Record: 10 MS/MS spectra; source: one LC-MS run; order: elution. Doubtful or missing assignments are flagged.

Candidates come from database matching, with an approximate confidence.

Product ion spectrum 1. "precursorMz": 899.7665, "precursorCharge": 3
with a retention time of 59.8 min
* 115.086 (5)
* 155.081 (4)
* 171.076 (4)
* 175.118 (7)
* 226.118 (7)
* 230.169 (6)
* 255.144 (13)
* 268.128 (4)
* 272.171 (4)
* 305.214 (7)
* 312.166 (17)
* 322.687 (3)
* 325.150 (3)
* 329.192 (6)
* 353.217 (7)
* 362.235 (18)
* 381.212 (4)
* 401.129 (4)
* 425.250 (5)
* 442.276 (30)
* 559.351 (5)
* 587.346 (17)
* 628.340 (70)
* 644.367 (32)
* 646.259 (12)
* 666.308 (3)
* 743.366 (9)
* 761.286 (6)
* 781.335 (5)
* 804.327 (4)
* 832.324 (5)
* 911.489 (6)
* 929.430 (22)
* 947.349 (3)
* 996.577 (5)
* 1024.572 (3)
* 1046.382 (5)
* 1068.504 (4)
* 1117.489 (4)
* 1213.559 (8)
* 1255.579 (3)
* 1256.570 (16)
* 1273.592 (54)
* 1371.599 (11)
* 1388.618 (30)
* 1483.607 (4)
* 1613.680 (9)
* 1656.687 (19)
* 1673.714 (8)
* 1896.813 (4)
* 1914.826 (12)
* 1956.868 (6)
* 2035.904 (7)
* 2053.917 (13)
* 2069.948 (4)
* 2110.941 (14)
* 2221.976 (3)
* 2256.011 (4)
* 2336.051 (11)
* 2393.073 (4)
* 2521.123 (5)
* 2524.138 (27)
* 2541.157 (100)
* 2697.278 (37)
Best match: [TMTpro]-GPQGPP[Oxidation]GLP[Oxidation]GDDGMRGEDGEIGPR
Confidence: 70%
Competing matches: something unlisted - 30%
Measured neutral mass: 2696.278 Da
Fragment matches:
| m/z | ion |
|---|---|
| 155.08 | internal-GP |
| 171.08 | internal-P[Oxidation]G |
| 175.12 | y1 |
| 226.12 | internal-PQ |
| 255.14 | y2-NH3 |
| 268.13 | internal-GPP[Oxidation] |
| 272.17 | y2 |
| 305.21 | intact tag |
| 312.17 | y3-NH3 |
| 325.15 | internal-GPP[Oxidation]G |
| 329.19 | y3 |
| 362.24 | b1 |
| 381.21 | internal-PP[Oxidation]GL |
| 401.13 | internal-P[Oxidation]GDD |
| 425.25 | y4-NH3 |
| 442.28 | y4 |
| 559.35 | a3 |
| 587.35 | b3 |
| 628.34 | y6 |
| 644.37 | b4 |
| 743.37 | y7 |
| 911.49 | b7 |
| 929.43 | y9 |
| 996.58 | a8 |
| 1024.57 | b8 |
| 1068.50 | y10-NH3 |
| 1213.56 | b22^2 |
| 1255.58 | y12-H2O |
| 1256.57 | y12-NH3 |
| 1273.59 | y12 |
| 1371.60 | y13-NH3 |
| 1388.62 | y13 |
| 1656.69 | y16-NH3 |
| 1673.71 | y16 |
| 1956.87 | y19 |
| 2035.90 | y20-H2O |
| 2053.92 | y20 |
| 2069.95 | b18 |
| 2110.94 | y21 |
| 2221.98 | y22-NH3 |
| 2256.01 | b20 |
| 2336.05 | y23 |
| 2697.28 | p |

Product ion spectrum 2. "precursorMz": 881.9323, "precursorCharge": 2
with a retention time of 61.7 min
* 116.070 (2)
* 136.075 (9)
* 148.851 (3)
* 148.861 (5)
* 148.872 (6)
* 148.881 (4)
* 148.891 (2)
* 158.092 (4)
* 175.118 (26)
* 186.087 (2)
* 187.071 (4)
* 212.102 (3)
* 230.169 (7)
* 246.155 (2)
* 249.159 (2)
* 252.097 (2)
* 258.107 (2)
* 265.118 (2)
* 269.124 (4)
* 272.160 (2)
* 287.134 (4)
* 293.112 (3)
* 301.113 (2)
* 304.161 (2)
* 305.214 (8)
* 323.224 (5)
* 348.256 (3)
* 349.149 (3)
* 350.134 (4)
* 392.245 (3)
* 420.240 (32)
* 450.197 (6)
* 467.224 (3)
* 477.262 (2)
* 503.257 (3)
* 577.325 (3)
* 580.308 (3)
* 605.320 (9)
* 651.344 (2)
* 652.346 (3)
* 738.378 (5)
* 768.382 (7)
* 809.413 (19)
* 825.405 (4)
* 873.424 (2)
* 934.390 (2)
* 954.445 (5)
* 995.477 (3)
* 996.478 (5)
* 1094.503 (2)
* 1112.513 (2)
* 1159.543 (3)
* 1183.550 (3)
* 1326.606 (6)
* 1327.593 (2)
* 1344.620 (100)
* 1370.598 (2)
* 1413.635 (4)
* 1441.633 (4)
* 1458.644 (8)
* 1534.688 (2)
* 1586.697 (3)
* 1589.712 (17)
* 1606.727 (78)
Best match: [TMTpro]-N[Deamidated]GQYGEASALYER
Confidence: 99%
Theoretical neutral mass: 1761.8494 Da; Mass error: +0.3 ppm; Bonds covered: 12 of 12; Measured neutral mass: 1761.850 Da
Fragment matches:
| m/z | ion |
|---|---|
| 136.08 | imm(Y) |
| 158.09 | y1-NH3 |
| 175.12 | y1 |
| 258.11 | internal-GEA |
| 272.16 | internal-SAL |
| 287.13 | y2-NH3 |
| 304.16 | y2 |
| 305.21 | intact tag |
| 349.15 | internal-GQY |
| 350.13 | internal-YGE |
| 392.25 | a1 |
| 420.24 | b1 |
| 450.20 | y3-NH3 |
| 467.22 | y3 |
| 477.26 | b2 |
| 577.33 | a3 |
| 580.31 | y4 |
| 605.32 | b3 |
| 651.34 | y5 |
| 738.38 | y6 |
| 768.38 | b4 |
| 809.41 | y7 |
| 825.41 | b5 |
| 873.42 | p-NH3^2 |
| 954.45 | b6 |
| 995.48 | y9 |
| 1094.50 | b8-H2O |
| 1112.51 | b8 |
| 1183.55 | b9 |

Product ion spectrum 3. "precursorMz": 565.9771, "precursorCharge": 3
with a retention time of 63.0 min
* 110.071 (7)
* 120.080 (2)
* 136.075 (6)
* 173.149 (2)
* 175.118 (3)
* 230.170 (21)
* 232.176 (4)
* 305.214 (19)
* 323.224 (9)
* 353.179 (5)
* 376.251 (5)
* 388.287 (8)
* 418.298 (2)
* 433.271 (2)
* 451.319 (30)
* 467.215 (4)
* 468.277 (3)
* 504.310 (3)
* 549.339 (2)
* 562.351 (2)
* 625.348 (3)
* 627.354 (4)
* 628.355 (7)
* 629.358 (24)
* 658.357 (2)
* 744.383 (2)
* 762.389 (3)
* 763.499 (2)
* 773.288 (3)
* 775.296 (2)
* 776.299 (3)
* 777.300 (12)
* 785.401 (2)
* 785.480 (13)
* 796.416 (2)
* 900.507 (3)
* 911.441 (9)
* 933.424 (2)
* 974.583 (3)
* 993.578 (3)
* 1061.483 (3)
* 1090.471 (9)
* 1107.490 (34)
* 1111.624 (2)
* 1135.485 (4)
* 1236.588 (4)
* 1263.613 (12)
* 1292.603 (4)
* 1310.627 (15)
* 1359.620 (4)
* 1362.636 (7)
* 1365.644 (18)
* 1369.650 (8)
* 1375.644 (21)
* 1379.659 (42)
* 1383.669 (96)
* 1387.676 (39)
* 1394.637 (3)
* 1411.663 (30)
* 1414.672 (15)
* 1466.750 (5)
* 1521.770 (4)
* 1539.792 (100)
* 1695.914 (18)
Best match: [TMTpro]-AQYEDIAQK[TMTpro] and a sodium ion in place of a proton (+21.982 Da), position not fixed by the fragments
Confidence: 40%
Competing matches: something unlisted - 60%
Measured neutral mass: 1694.909 Da
Fragment matches:
| m/z | ion |
|---|---|
| 136.08 | imm(Y) |
| 305.21 | intact tag |
| 376.25 | b1 |
| 451.32 | y1 |
| 504.31 | b2 |
| 562.35 | y2-NH3 |
| 763.50 | y4 |
| 796.42 | b4 |
| 900.51 | y5 |
| 933.42 | b5 |
| 1695.91 | p |

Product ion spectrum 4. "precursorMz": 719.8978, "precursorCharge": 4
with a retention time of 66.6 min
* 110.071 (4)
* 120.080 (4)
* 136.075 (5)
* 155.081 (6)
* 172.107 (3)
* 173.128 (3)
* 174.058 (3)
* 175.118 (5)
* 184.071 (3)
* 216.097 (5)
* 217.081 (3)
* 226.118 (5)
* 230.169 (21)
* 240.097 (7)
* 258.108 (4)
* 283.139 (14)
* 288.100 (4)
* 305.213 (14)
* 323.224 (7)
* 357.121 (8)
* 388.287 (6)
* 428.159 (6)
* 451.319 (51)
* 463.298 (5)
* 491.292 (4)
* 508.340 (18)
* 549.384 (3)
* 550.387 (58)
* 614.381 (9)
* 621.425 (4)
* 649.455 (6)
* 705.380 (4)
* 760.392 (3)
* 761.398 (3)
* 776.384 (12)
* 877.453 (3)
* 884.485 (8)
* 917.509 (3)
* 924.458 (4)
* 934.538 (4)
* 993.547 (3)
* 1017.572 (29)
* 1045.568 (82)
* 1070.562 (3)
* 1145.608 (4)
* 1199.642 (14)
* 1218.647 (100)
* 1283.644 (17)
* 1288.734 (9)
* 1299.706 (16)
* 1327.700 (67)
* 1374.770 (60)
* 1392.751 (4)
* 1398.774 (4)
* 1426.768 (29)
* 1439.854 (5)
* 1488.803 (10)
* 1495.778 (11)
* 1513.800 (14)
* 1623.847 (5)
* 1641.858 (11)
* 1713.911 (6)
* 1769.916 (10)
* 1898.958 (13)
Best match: [TMTpro]-RGAGTP[Oxidation]GQPGQVSQQELDTVVK[TMTpro]
Confidence: 65%
Competing matches: something unlisted - 35%
Measured neutral mass: 2875.562 Da
Fragment matches:
| m/z | ion |
|---|---|
| 155.08 | internal-PG |
| 216.10 | internal-SQ |
| 217.08 | internal-DT |
| 226.12 | internal-QP |
| 240.10 | internal-QE-H2O |
| 258.11 | internal-QE |
| 283.14 | internal-GQP |
| 305.21 | intact tag |
| 451.32 | y1 |
| 550.39 | y2 |
| 649.46 | y3 |
| 705.38 | b12-NH3^2 |
| 917.51 | b7 |
| 1017.57 | a8 |
| 1045.57 | b8 |
| 1199.64 | b10 |
| 1299.71 | a11 |
| 1327.70 | b11 |
| 1398.77 | a12 |
| 1426.77 | b12 |
| 1495.78 | b13-H2O |
| 1513.80 | b13 |
| 1623.85 | b14-H2O |
| 1641.86 | b14 |
| 1769.92 | b15 |
| 1898.96 | b16 |

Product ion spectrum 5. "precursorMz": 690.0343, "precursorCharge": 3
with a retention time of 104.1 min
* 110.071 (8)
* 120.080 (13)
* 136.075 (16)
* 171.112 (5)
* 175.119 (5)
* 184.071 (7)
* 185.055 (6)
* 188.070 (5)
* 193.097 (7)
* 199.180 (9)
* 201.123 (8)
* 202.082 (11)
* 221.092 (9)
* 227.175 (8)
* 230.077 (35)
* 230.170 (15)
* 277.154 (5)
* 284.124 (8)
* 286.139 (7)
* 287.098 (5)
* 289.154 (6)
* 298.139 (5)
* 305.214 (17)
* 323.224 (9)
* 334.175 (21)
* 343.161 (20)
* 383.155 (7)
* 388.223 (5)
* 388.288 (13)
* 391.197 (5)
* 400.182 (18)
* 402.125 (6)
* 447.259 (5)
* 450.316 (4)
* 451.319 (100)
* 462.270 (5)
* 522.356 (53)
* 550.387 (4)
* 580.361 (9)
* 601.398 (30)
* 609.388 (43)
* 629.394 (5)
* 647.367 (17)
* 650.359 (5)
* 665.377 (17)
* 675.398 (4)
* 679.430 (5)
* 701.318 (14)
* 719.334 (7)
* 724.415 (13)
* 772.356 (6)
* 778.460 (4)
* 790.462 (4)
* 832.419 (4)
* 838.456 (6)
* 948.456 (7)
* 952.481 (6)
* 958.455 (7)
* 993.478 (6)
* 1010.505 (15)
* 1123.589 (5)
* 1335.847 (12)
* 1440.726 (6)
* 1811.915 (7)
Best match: NDLGVGYLLLGDNDSAK[TMTpro]
Confidence: 99%
Theoretical neutral mass: 2067.0809 Da; Mass error: +0.1 ppm; Bonds covered: 12 of 16; Measured neutral mass: 2067.081 Da
Fragment matches:
| m/z | ion |
|---|---|
| 136.08 | imm(Y) |
| 171.11 | internal-LG |
| 193.10 | internal-GY-CO |
| 199.18 | internal-LL-CO |
| 202.08 | a2 |
| 221.09 | internal-GY |
| 227.18 | internal-LL |
| 230.08 | b2 |
| 277.15 | internal-YL |
| 286.14 | internal-DLG |
| 287.10 | internal-GDN |
| 305.21 | intact tag |
| 334.18 | internal-GYL |
| 343.16 | b3 |
| 383.16 | b4-NH3 |
| 400.18 | b4 |
| 402.13 | internal-GDND |
| 447.26 | internal-GYLL |
| 451.32 | y1 |
| 522.36 | y2 |
| 609.39 | y3 |
| 701.32 | b7-H2O |
| 719.33 | b7 |
| 724.42 | y4 |
| 832.42 | b8 |
| 838.46 | y5 |
| 993.48 | y7-NH3 |
| 1010.51 | y7 |
| 1123.59 | y8 |

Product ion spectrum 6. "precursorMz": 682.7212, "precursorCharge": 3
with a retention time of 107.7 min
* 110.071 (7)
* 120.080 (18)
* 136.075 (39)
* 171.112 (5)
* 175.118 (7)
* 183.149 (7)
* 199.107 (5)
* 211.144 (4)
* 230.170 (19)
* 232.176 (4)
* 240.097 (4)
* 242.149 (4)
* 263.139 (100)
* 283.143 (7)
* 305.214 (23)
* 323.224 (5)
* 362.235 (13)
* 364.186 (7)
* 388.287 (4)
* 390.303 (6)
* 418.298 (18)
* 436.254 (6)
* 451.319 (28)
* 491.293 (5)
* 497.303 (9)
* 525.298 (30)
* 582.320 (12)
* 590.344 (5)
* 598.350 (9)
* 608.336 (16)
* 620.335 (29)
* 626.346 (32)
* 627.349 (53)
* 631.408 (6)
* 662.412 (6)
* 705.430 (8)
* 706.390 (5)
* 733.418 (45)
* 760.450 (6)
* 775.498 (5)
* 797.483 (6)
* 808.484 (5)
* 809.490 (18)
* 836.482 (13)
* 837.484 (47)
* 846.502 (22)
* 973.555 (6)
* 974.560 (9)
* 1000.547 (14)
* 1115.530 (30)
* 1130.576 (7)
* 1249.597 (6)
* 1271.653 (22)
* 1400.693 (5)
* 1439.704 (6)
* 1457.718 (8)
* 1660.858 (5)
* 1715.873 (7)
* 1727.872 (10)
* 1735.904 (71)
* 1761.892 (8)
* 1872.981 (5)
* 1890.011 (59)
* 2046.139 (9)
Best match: [TMTpro]-LGGVEFNIDLPNK[TMTpro] plus a sodium ion in place of a proton (+21.982 Da), site not determined
Confidence: 40%
Competing matches: something unlisted - 60%
Measured neutral mass: 2045.142 Da
Fragment matches:
| m/z | ion |
|---|---|
| 120.08 | imm(F) |
| 305.21 | intact tag |
| 390.30 | a1 |
| 418.30 | b1 |
| 451.32 | y1 |
| 631.41 | b4 |
| 662.41 | y3 |
| 760.45 | b5 |
| 775.50 | y4 |
| 1271.65 | b9 |
| 2046.14 | p |

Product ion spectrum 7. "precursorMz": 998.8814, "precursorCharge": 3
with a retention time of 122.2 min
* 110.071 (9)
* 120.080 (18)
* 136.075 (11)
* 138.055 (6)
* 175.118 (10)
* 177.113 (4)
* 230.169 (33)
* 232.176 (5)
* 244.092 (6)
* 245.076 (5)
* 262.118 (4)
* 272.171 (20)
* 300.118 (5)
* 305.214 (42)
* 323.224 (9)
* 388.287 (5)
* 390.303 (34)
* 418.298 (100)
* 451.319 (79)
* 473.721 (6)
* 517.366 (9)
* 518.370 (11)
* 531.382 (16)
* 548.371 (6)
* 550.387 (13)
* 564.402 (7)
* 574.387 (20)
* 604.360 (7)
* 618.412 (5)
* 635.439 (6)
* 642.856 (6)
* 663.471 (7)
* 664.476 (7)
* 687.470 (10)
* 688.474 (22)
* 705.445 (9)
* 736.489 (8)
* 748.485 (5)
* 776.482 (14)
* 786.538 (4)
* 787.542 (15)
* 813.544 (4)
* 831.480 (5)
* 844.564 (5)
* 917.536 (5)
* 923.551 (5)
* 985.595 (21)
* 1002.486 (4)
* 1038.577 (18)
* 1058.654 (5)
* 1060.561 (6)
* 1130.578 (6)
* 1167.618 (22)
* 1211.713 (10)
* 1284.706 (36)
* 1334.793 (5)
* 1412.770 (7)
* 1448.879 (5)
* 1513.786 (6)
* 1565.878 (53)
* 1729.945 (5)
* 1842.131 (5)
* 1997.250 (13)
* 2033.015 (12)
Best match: [TMTpro]-LLSSAFDEVYPALPSDVQTAIK[TMTpro] plus a sodium ion in place of a proton (+21.982 Da), site not determined
Confidence: 90%
Measured neutral mass: 2993.622 Da
Fragment matches:
| m/z | ion |
|---|---|
| 120.08 | imm(F) |
| 136.08 | imm(Y) |
| 245.08 | internal-DE |
| 305.21 | intact tag |
| 390.30 | a1 |
| 418.30 | b1 |
| 451.32 | y1 |
| 531.38 | b2 |
| 564.40 | y2 |
| 618.41 | b3 |
| 635.44 | y3 |
| 642.86 | y9^2 |
| 705.45 | b4 |
| 736.49 | y4 |
| 748.49 | a5 |
| 776.48 | b5 |
| 923.55 | b6 |
| 1038.58 | b7 |
| 1167.62 | b8 |
| 1284.71 | y9 |
| 1565.88 | y12 |

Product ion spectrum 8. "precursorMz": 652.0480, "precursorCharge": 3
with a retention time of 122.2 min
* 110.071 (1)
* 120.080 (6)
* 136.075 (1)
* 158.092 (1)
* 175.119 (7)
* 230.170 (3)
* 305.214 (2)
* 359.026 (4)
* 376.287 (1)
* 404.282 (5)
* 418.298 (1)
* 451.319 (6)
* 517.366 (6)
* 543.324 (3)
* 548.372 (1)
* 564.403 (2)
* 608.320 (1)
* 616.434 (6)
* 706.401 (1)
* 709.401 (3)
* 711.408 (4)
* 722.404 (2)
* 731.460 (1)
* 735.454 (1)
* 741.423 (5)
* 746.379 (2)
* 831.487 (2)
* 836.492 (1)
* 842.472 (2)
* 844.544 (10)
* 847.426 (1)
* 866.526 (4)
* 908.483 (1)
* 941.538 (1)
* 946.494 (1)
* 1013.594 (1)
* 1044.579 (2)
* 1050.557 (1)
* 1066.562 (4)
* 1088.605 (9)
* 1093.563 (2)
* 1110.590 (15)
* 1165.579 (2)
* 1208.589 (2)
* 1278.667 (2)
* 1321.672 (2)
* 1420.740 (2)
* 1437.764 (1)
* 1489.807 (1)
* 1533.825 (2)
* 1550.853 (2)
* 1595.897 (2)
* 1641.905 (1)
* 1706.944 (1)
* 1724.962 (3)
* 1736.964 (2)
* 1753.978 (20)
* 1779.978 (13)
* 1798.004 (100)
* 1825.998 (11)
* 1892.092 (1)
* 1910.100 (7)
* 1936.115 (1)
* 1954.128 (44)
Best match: [TMTpro]-VLVLDFVTPTPLGTR plus a sodium ion in place of a proton (+21.982 Da), site not determined
Confidence: 90%
Measured neutral mass: 1953.122 Da
Fragment matches:
| m/z | ion |
|---|---|
| 120.08 | imm(F) |
| 158.09 | y1-NH3 |
| 175.12 | y1 |
| 305.21 | intact tag |
| 376.29 | a1 |
| 404.28 | b1 |
| 517.37 | b2 |
| 543.32 | y5 |
| 616.43 | b3 |
| 741.42 | y7 |
| 842.47 | y8 |
| 866.53 | b5 |
| 941.54 | y9 |
| 1013.59 | b6 |
| 1088.61 | y10 |
| 1208.59 | y11-NH3 |
| 1321.67 | y12-NH3 |
| 1420.74 | y13-NH3 |
| 1437.76 | y13 |
| 1533.83 | y14-NH3 |
| 1550.85 | y14 |
| 1954.13 | p |

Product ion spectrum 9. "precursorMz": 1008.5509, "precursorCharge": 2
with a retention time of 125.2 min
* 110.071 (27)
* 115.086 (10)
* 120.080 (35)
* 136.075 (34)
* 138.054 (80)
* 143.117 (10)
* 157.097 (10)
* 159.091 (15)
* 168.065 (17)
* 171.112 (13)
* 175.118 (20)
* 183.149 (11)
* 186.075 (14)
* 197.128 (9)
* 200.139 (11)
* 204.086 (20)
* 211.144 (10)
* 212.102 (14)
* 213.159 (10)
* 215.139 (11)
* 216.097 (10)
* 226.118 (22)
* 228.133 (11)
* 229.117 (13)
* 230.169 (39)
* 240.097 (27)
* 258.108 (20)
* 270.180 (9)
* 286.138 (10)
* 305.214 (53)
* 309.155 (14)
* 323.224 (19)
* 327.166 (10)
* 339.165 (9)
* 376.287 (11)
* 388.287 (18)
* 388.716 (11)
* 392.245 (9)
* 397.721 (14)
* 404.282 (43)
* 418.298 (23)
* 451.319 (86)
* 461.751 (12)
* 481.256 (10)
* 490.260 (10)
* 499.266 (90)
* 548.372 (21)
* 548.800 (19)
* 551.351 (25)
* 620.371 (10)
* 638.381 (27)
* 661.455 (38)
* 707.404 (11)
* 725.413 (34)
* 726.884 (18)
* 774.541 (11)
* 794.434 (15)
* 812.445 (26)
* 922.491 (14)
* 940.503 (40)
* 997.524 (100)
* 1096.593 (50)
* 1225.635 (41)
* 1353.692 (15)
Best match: [TMTpro]-VFSSSQGVEQVVLGLY
Confidence: 99%
Theoretical neutral mass: 2015.0900 Da; Mass error: -1.4 ppm; Bonds covered: 10 of 15; Measured neutral mass: 2015.087 Da; Termini: one end was not made by the enzyme
Fragment matches:
| m/z | ion |
|---|---|
| 120.08 | imm(F) |
| 136.08 | imm(Y) |
| 270.18 | internal-VLG |
| 286.14 | internal-GVE |
| 305.21 | intact tag |
| 376.29 | a1 |
| 404.28 | b1 |
| 551.35 | b2 |
| 620.37 | b3-H2O |
| 638.38 | b3 |
| 707.40 | b4-H2O |
| 725.41 | b4 |
| 794.43 | b5-H2O |
| 812.45 | b5 |
| 922.49 | b6-H2O |
| 940.50 | b6 |
| 997.52 | b7 |
| 1096.59 | b8 |
| 1225.64 | b9 |
| 1353.69 | b10 |

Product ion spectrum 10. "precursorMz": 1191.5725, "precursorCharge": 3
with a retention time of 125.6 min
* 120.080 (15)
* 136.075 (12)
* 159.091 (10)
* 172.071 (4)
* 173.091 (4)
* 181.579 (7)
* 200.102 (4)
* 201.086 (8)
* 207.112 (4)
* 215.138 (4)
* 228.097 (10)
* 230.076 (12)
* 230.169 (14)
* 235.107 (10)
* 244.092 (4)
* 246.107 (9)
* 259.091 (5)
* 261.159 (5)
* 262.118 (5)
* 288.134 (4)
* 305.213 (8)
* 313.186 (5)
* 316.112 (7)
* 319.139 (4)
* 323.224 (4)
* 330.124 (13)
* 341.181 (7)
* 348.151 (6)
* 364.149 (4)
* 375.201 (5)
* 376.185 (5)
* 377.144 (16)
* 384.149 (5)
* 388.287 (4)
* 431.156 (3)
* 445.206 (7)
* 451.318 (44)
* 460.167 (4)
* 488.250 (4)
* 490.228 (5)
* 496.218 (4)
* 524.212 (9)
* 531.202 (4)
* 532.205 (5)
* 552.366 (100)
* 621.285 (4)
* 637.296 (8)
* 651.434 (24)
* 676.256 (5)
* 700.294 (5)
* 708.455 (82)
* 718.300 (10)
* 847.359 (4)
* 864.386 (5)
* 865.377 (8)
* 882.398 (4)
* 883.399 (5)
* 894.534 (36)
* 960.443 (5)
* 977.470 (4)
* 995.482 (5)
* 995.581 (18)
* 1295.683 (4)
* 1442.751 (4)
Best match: SGTIFDNFLITNDEAYAEEFGNETWGVTK[TMTpro]
Confidence: 90%
Theoretical neutral mass: 3571.6956 Da; Mass error: +0.0 ppm; Bonds covered: 12 of 28; Measured neutral mass: 3571.696 Da
Fragment matches:
| m/z | ion |
|---|---|
| 120.08 | imm(F) |
| 136.08 | imm(Y) |
| 159.09 | imm(W) |
| 172.07 | internal-GN |
| 173.09 | internal-EA-CO |
| 201.09 | internal-EA |
| 207.11 | internal-AY-CO |
| 215.14 | internal-TI |
| 228.10 | b3-H2O |
| 230.08 | internal-DN |
| 235.11 | internal-AY |
| 244.09 | internal-NE |
| 246.11 | b3 |
| 259.09 | internal-EE |
| 261.16 | internal-IF |
| 262.12 | internal-NF |
| 288.13 | internal-TW |
| 305.21 | intact tag |
| 316.11 | internal-DEA |
| 319.14 | internal-FGN |
| 341.18 | b4-H2O |
| 364.15 | internal-EAY |
| 375.20 | internal-NFL |
| 376.19 | internal-IFD |
| 377.14 | internal-FDN |
| 451.32 | y1 |
| 460.17 | internal-TNDE |
| 488.25 | b5-H2O |
| 490.23 | internal-IFDN |
| 524.21 | internal-FDNF |
| 552.37 | y2 |
| 621.29 | b6 |
| 651.43 | y3 |
| 708.46 | y4 |
| 718.30 | b7-NH3 |
| 864.39 | b8-H2O |
| 865.38 | b8-NH3 |
| 882.40 | b8 |
| 894.53 | y5 |
| 977.47 | b9-H2O |
| 995.48 | b9 |
| 995.58 | y6 |
| 1295.68 | y9 |
| 1442.75 | y10 |

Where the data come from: The origin of the sample is Mus musculus. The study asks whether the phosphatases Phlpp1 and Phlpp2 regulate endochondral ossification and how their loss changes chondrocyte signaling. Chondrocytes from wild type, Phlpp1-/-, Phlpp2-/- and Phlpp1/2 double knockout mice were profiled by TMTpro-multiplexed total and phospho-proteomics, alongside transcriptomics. The sample: material: chondrocytes; extract: total protein (unenriched); fraction: 11. The digesting enzyme was trypsin. Instrument: Orbitrap Fusion Lumos.